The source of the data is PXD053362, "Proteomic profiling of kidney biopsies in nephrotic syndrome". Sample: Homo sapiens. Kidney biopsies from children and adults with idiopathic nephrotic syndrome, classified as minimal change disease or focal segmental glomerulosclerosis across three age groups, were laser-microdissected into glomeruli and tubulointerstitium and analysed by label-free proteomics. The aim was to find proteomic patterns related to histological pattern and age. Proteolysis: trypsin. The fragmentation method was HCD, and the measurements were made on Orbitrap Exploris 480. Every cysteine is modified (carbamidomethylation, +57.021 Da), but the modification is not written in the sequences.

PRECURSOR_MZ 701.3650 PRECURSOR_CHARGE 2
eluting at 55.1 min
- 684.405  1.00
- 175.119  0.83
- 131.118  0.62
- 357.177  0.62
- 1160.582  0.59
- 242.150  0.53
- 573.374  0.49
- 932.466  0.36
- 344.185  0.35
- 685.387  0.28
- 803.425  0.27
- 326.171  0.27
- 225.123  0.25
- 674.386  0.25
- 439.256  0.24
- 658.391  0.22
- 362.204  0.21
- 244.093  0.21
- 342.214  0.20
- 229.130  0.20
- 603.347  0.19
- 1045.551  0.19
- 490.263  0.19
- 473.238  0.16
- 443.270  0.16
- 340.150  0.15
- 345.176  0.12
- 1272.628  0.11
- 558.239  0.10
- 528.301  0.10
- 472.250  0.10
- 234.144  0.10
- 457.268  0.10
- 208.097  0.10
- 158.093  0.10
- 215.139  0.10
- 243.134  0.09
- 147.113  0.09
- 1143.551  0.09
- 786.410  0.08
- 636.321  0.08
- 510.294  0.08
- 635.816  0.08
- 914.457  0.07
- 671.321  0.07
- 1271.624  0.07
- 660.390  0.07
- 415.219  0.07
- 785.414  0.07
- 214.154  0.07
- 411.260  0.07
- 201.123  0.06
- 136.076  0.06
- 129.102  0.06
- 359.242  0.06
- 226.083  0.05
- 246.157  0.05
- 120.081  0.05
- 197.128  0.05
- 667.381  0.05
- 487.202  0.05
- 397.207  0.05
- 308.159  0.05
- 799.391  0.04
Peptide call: LQDLEEALQQSK [0.99]
Calculated mass: 1400.7147 Da
Mass error: +0.5 ppm
Explained intensity: 47%
Species: Homo sapiens
Neutral mass: 1400.715 Da
Residues the ladder does not order: L1-Q2
Labelled peaks:
m/z 129.102: y1-H2O+
m/z 147.113: y1+
m/z 214.154: a2+
m/z 215.139: int(LE-CO)
m/z 225.123: b2-NH3+
m/z 234.144: y2+
m/z 242.150: b2+
m/z 243.134: int(LE)
m/z 244.093: int(QD)
m/z 340.150: b3-NH3+
m/z 345.176: y3-NH3+
m/z 357.177: b3+
m/z 362.204: y3+
m/z 472.250: y4-H2O+
m/z 473.238: y4-NH3+
m/z 487.202: int(DLEE)
m/z 490.263: y4+
m/z 603.347: y5+
m/z 635.816: y11-H2O++
m/z 636.321: y11-H2O++ isotope
m/z 674.386: y6+
m/z 785.414: y7-H2O+
m/z 799.391: b7+
m/z 803.425: y7+
m/z 914.457: y8-H2O+
m/z 932.466: y8+
m/z 1045.551: y9+
m/z 1143.551: y10-NH3+
m/z 1160.582: y10+
m/z 1271.624: y11-NH3+
m/z 1272.628: y11-NH3+ isotope